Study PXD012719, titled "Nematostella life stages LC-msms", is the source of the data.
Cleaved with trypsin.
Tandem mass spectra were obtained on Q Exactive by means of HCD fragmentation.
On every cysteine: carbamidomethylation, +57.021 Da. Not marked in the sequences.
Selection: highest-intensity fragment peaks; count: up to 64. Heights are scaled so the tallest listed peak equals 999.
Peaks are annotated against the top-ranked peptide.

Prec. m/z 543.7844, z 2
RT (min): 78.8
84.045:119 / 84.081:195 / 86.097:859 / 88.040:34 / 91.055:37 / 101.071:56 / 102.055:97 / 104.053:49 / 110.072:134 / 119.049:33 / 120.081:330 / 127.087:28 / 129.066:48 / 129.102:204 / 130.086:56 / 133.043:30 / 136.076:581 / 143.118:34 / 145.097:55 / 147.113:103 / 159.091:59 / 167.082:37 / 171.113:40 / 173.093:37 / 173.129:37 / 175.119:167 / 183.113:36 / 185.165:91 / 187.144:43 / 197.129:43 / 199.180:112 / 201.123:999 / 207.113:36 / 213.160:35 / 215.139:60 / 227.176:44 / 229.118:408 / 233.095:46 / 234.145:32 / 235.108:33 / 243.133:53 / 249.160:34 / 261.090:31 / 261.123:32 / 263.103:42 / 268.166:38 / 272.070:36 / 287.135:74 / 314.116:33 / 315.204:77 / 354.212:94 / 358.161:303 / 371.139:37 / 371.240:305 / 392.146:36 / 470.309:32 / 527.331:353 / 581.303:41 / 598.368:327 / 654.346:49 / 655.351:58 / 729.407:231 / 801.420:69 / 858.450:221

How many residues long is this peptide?
10 residues.

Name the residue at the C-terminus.
Arginine, written R.

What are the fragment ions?
175.119	y1
371.240	y3
470.309	y4
527.331	y5
598.368	y6
729.407	y7
858.450	y8
229.118	b2
358.161	b3
354.212	y3-NH3
88.040	a1
201.123	a2
101.071	int(AG-CO)
129.066	int(AG)
197.129	int(VP)
215.139	int(IE-CO)
233.095	int(EM-CO)
243.133	int(IE)
261.090	int(EM)
84.045	imm(E-H2O)
86.097	imm(L/I)
102.055	imm(E)
104.053	imm(M)

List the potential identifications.
  DIEMAGVPVR (confident)

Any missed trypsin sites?
Count: 0.

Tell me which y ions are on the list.
y1, y3, y4, y5, y6, y7 and y8.